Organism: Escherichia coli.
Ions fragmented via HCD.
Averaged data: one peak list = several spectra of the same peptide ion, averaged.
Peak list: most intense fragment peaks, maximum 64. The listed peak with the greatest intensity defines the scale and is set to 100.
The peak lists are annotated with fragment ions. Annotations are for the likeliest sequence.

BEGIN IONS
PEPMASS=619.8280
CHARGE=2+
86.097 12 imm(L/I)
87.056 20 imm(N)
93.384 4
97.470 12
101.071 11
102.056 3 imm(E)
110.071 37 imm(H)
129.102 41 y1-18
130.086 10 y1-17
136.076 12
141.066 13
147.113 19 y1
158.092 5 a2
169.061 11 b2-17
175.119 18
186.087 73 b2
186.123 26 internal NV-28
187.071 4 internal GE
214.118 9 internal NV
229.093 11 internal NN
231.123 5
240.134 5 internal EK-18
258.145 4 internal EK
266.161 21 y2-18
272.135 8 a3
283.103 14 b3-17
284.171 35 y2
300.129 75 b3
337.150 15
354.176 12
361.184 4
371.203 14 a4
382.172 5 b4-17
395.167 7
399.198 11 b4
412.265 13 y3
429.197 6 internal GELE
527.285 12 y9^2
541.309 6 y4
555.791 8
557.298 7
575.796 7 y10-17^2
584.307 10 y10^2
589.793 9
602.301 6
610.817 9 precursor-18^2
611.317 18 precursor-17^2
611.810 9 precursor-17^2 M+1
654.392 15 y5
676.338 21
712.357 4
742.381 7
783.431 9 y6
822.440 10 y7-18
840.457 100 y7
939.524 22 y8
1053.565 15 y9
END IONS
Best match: ANNVGELEKHK (prob. 99%)
Modifications: none | Molecular formula: C52H87N17O18 | Theoretical neutral mass: 1237.6415 Da | Explained intensity: 81% | Bond coverage: 10 of 10